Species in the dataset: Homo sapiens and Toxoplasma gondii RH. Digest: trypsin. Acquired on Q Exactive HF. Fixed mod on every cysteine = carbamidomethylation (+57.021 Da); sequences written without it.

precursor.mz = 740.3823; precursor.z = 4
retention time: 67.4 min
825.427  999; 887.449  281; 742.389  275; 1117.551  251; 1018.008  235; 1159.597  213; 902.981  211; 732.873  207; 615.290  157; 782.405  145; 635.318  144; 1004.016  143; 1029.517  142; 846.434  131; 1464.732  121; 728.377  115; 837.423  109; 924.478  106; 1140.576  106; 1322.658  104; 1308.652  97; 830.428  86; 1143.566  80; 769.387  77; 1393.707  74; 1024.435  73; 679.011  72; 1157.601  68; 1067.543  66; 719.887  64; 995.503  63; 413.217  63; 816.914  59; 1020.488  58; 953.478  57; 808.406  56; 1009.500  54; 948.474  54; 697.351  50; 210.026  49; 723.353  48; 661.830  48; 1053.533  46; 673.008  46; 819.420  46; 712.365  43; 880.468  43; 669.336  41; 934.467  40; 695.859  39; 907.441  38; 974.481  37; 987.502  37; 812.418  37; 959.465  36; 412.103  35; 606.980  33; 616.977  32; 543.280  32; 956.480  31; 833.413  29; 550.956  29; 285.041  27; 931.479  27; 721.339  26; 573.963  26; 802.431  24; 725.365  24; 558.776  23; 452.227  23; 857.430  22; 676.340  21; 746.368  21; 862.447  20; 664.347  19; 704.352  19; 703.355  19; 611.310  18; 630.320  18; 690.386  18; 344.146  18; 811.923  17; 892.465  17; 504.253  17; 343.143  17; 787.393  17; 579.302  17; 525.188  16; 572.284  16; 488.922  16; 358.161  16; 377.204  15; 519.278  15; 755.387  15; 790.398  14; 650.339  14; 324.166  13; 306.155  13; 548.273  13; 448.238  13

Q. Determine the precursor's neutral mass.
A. The value is 2957.500 Da, the product of (m/z − 1.00728) and 4.

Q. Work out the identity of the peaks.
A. 452.23 is y3; 615.29 is y4; 728.38 is y5; 825.43 is y6; 413.22 is y6++; 924.48 is y7; 1053.53 is y8; 1140.58 is y9; 1308.65 is y11; 324.17 is b3; 931.48 is b8; 1143.57 is b10; 572.28 is b10++; 769.39 is b13++; 550.96 is b14+++; 606.98 is b16+++; 953.48 is b17++; 1018.01 is b18++; 679.01 is b18+++; 1067.54 is b19++; 808.41 is y6-NH3; 306.16 is b3-H2O; 695.86 is b12-H2O++; 816.91 is b14-H2O++; 1009.50 is b18-NH3++

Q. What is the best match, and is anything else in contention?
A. SVHSHNIRPDKHELPASEVPLYYNR
Match confidence: 0.99

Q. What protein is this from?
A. Putative ubiquinol cytochrome c oxidoreductase (BN1205_011400, V4ZBR1, Toxoplasma gondii), residues 160 to 184.

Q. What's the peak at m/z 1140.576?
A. What appears at m/z 1140.576 is y9, namely the last 9 residues (SEVPLYYNR), charge 1+.